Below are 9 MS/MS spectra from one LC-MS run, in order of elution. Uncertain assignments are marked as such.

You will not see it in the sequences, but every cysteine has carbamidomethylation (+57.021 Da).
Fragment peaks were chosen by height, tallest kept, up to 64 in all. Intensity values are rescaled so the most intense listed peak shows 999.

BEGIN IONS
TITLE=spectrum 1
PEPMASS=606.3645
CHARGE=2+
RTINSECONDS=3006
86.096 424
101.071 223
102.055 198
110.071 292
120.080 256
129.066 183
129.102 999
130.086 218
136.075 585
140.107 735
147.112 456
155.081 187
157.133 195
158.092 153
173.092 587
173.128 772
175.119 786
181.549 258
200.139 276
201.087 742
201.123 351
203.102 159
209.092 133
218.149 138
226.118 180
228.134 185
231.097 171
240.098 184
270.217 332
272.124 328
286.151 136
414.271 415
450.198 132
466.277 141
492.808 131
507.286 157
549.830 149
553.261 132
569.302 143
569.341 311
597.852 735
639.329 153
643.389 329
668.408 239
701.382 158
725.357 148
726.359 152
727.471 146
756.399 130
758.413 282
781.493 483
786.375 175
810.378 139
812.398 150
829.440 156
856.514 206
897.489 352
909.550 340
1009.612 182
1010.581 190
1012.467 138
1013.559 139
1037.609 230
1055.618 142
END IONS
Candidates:
  K[Propionyl]LRDVLQQR, 0.90
Formula: C52H94N18O15
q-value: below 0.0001
Protein's organism: Homo sapiens
Neutral mass: 1210.714 Da
Order taken from the database: K1-R3
Annotated peaks: 175.119 = y1, 643.389 = y5, 758.413 = y6, 569.341 = b4, 668.408 = b5, 781.493 = b6, 909.550 = b7, 1037.609 = b8, 158.092 = y1-NH3, 286.151 = y2-NH3, 897.489 = y7-NH3, 1010.581 = y8-NH3, 157.133 = a1, 270.217 = a2, 1009.612 = a8, 597.852 = parent-NH3 2+, 86.096 = imm(L/I), 101.071 = imm(Q)

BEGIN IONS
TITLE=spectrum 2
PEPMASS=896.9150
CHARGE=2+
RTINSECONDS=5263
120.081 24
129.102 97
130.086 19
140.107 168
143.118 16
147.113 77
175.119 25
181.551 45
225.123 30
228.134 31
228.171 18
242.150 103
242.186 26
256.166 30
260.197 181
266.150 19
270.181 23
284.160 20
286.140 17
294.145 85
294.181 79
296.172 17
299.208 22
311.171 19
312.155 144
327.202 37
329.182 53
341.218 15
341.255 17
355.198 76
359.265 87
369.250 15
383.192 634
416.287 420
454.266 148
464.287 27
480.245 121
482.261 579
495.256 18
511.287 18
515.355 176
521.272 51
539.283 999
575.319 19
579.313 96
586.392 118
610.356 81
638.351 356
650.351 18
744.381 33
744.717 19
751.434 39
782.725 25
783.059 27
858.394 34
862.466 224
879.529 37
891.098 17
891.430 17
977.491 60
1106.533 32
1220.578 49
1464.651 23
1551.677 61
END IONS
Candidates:
  GK[Propionyl]SDENEDPSVVGEFK, 0.90
Formula: C76H117N19O31
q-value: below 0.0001
Protein's organism: Homo sapiens
Neutral mass: 1791.815 Da
Order taken from the database: G1-K2, D4-E5, P9-V11, G13-E14
Annotated peaks: 147.113 = y1, 294.181 = y2, 480.245 = y4, 579.313 = y5, 862.466 = y8, 977.491 = y9, 1106.533 = y10, 1220.578 = y11, 1464.651 = y13, 1551.677 = y14, 242.150 = b2, 329.182 = b3, 129.102 = y1-H2O, 130.086 = y1-NH3, 225.123 = b2-NH3, 311.171 = b3-H2O, 312.155 = b3-NH3, 120.081 = imm(F)

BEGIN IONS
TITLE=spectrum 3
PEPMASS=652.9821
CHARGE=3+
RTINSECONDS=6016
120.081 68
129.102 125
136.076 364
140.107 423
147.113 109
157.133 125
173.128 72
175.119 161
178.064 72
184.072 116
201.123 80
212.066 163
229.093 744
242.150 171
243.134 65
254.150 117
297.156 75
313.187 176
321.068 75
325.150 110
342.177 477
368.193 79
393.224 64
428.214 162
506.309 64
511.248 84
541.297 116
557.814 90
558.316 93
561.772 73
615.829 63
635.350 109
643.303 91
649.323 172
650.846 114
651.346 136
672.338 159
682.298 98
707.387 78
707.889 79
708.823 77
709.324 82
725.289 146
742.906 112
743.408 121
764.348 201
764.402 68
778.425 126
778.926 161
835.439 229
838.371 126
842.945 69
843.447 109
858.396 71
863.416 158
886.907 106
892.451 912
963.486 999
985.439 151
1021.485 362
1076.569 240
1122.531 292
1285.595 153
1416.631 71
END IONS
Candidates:
  K[Propionyl]GADIMYTGTVDCWRK, 0.90
Formula: C85H133N23O26S2
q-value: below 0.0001
Neutral mass: 1955.924 Da
Order taken from the database: G9-T10, C13-R15
Annotated peaks: 147.113 = y1, 649.323 = y4, 764.348 = y5, 863.416 = y6, 1021.485 = y8, 511.248 = y8 2+, 1122.531 = y9, 561.772 = y9 2+, 1285.595 = y10, 643.303 = y10 2+, 1416.631 = y11, 708.823 = y11 2+, 858.396 = y14 2+, 886.907 = y15 2+, 242.150 = b2, 313.187 = b3, 428.214 = b4, 541.297 = b5, 672.338 = b6, 129.102 = y1-H2O, 157.133 = a1, 136.076 = imm(Y), 709.324 = y11 2+ M+1

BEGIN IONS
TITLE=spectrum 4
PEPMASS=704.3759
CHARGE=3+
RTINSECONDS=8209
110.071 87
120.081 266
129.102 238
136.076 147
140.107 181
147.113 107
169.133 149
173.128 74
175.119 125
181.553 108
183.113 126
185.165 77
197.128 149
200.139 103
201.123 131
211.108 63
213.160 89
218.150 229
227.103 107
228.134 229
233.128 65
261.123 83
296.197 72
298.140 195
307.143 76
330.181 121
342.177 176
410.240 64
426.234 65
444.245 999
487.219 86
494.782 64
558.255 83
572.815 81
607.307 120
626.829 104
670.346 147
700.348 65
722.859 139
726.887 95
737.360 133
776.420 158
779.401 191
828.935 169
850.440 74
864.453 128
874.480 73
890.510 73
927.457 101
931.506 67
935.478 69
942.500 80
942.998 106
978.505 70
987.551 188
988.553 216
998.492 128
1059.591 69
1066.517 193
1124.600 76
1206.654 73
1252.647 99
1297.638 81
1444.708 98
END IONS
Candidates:
  LNNLVLFDK[Propionyl]ATYDKLCK, 0.85
Formula: C96H155N23O28S
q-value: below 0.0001
Protein's organism: Homo sapiens
Neutral mass: 2110.106 Da
Order taken from the database: L1-N2, D8-K9, T11-L15
Annotated peaks: 147.113 = y1, 307.143 = y2, 927.457 = y7, 998.492 = y8, 1297.638 = y10, 1444.708 = y11, 722.859 = y11 2+, 779.401 = y12 2+, 828.935 = y13 2+, 942.500 = y15 2+, 228.134 = b2, 342.177 = b3, 129.102 = y1-H2O, 211.108 = b2-NH3, 200.139 = a2, 120.081 = imm(F), 136.076 = imm(Y), 942.998 = y15 2+ M+1

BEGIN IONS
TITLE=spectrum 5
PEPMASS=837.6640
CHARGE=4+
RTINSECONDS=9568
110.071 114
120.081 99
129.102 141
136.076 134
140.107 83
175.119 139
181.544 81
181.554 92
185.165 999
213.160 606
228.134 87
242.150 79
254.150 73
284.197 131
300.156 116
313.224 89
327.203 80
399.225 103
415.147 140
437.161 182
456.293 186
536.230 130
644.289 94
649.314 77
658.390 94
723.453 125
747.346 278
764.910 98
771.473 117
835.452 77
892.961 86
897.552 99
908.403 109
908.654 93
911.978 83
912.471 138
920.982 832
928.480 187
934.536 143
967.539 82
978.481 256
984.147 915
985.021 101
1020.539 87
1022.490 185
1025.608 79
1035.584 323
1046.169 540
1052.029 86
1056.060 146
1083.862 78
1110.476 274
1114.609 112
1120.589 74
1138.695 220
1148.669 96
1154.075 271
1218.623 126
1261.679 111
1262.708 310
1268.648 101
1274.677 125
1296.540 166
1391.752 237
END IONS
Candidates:
  LLDPSDDTK[Propionyl]GFFDPNTHENLTYLQLLER, 0.40
Neutral mass: 3346.627 Da
Annotated peaks: 175.119 = y1, 658.390 = y5, 771.473 = y6, 934.536 = y7, 1035.584 = y8, 1148.669 = y9, 1262.708 = y10, 1391.752 = y11, 764.910 = y12 2+, 920.982 = y15 2+, 1052.029 = y17 2+, 1154.075 = y19 2+, 911.978 = y15-H2O 2+, 912.471 = y15-NH3 2+, 415.147 = int. DPSD, 110.071 = imm(H), 120.081 = imm(F), 136.076 = imm(Y)

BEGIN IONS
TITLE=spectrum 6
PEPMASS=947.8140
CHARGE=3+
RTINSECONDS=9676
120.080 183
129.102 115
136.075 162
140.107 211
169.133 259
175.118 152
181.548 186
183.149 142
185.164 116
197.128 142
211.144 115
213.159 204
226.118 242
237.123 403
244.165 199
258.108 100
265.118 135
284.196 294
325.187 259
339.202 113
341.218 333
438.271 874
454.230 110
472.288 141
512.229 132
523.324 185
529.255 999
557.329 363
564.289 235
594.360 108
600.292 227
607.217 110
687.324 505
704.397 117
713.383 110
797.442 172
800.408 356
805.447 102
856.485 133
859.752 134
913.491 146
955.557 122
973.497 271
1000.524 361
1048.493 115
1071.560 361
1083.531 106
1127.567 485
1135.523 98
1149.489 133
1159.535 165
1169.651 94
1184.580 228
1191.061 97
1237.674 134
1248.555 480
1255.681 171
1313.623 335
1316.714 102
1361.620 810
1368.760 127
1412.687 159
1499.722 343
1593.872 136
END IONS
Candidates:
  CDPYAGKEDIVPQLK[Propionyl]ASLLSAPPCR, 0.90
Formula: C124H201N33O39S2
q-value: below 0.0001
Protein's organism: Homo sapiens
Neutral mass: 2840.420 Da
Order taken from the database: C1-A5, G6-I10, P12-Q13, P22-C24
Annotated peaks: 175.118 = y1, 529.255 = y4, 600.292 = y5, 687.324 = y6, 800.408 = y7, 913.491 = y8, 1000.524 = y9, 1071.560 = y10, 1255.681 = y11, 1368.760 = y12, 1593.872 = y14, 797.442 = y14 2+, 607.217 = b5, 1149.489 = b10, 1248.555 = b11, 512.229 = y4-NH3, 1237.674 = y11-H2O, 325.187 = int. VPQ, 339.202 = int. PQL, 438.271 = int. IVPQ, 523.324 = int. PQLK[Propionyl], 594.360 = int. PQLK[Propionyl]A, 136.075 = imm(Y)

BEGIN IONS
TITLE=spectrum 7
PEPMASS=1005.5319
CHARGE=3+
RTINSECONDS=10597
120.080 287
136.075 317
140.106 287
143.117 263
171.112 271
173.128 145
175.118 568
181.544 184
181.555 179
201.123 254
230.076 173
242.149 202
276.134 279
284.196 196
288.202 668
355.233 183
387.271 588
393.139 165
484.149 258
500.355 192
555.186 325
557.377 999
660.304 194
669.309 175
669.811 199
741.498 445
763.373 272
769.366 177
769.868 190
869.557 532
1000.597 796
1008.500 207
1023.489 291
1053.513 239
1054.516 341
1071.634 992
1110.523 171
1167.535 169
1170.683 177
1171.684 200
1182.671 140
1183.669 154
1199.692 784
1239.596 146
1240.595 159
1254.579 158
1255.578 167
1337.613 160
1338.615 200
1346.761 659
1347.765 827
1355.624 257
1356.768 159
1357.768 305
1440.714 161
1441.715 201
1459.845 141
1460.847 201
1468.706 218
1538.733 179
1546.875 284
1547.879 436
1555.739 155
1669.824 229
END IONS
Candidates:
  AVTGYRDPYSGSTISLFQAMQK[Propionyl]GLVLR, 0.90
Formula: C135H216N36O40S
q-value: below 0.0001
Protein's organism: Homo sapiens
Neutral mass: 3013.574 Da
Order taken from the database: A1-V2, T3-D7, P8-Y9
Annotated peaks: 175.118 = y1, 288.202 = y2, 387.271 = y3, 500.355 = y4, 557.377 = y5, 741.498 = y6, 869.557 = y7, 1000.597 = y8, 1071.634 = y9, 1199.692 = y10, 1346.761 = y11, 1459.845 = y12, 1546.875 = y13, 171.112 = b2, 763.373 = b7, 1023.489 = b9, 1110.523 = b10, 1167.535 = b11, 1254.579 = b12, 1355.624 = b13, 1468.706 = b14, 1555.739 = b15, 1182.671 = y10-NH3, 1337.613 = b13-H2O, 669.309 = b13-H2O 2+, 769.366 = b15-H2O 2+, 143.117 = a2, 1440.714 = a14, 173.128 = int. VT-CO, 201.123 = int. VT, 242.149 = int. K[Propionyl]G, 276.134 = int. FQ, 355.233 = int. K[Propionyl]GL, 120.080 = imm(F), 136.075 = imm(Y), 669.811 = b13-H2O 2+ M+1, 769.868 = b15-H2O 2+ M+1, 1183.669 = y10-NH3 M+1, 1255.578 = b12 M+1, 1338.615 = b13-H2O M+1, 1347.765 = y11 M+1, 1441.715 = a14 M+1, 1460.847 = y12 M+1, 1547.879 = y13 M+1

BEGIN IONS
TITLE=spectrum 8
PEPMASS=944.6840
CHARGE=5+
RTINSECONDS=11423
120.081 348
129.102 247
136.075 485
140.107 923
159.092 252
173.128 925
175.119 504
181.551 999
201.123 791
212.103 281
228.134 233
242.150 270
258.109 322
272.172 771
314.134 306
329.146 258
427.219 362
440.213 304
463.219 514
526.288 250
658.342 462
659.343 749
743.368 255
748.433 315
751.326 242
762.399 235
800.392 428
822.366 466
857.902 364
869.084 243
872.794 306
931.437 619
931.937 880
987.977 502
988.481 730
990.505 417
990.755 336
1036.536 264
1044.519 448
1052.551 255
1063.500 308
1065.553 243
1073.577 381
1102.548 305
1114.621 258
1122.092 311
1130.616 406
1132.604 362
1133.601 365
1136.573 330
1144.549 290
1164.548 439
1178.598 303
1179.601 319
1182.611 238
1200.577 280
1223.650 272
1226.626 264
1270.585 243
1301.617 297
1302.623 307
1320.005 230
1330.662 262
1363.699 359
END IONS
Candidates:
  SIVDYK[Propionyl]PNLDLLEQQHQLIQEALIFDNK[Propionyl]HTNYTMEHIR, 0.40
Neutral mass: 4718.384 Da
Annotated peaks: 175.119 = y1, 1063.500 = y8, 1164.548 = y9, 1301.617 = y10, 743.368 = y11 2+, 800.392 = y12 2+, 857.902 = y13 2+, 931.437 = y14 2+, 987.977 = y15 2+, 1044.519 = y16 2+, 1144.549 = y18 2+, 1320.005 = y32 3+, 201.123 = b2, 762.399 = b6, 173.128 = a2, 329.146 = int. QEA, 440.213 = int. PNLD, 463.219 = int. DYK[Propionyl], 120.081 = imm(F), 136.075 = imm(Y), 931.937 = y14 2+ M+1, 988.481 = y15 2+ M+1, 1302.623 = y10 M+1

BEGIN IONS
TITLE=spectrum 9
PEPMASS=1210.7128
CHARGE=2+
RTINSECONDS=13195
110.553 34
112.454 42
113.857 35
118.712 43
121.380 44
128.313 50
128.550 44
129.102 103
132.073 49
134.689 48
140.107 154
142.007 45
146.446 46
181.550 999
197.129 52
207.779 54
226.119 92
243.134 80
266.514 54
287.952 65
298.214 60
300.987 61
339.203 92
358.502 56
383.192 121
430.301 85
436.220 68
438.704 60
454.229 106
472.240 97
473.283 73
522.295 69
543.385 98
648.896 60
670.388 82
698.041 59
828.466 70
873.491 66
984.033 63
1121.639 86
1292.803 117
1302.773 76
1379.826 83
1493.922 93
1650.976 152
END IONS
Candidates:
  ELASALK[Propionyl]SALSGHLETVILGLLK picked at isotope +1, 0.40
Neutral mass: 2419.411 Da (M+1 peak)
Annotated peaks: 430.301 = y4, 543.385 = y5, 1292.803 = y12, 1379.826 = y13, 1650.976 = y16, 243.134 = b2, 472.240 = b5, 129.102 = y1-H2O, 383.192 = b4-H2O, 454.229 = b5-H2O

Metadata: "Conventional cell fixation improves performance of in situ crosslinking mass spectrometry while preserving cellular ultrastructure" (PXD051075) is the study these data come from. Organisms in this study: Escherichia coli and Homo sapiens. The peptides result from digestion with trypsin. Note that the data were acquired on Orbitrap Eclipse with HCD fragmentation.